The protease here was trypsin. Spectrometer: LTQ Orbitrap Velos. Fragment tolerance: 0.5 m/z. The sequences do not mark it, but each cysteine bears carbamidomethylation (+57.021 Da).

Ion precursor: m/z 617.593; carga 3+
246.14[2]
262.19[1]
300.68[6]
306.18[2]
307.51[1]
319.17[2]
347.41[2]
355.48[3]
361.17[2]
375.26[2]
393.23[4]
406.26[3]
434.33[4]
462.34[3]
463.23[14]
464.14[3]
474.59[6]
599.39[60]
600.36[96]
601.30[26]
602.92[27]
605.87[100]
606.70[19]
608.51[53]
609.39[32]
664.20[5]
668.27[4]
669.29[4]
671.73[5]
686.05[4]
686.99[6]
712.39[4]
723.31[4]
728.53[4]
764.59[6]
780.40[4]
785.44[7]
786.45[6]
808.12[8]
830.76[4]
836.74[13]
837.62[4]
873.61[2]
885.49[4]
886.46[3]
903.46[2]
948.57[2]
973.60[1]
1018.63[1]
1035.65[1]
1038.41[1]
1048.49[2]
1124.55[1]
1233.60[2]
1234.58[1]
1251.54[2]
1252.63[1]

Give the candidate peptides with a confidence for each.
[+42.0106]-HGSSSGSSSSYGQHGSGSR, 85%

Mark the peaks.
300.68 y6 2+
406.26 y4
463.23 y5
464.14 y5 isotope
600.36 y6
601.30 y6 isotope
723.31 b15 2+
728.53 y7
764.59 y16 2+
785.44 y8
808.12 y17 2+
836.74 y18 2+
885.49 b10-H2O
886.46 b10-H2O isotope
903.46 b10
948.57 y9
1251.54 b13
1252.63 b13 isotope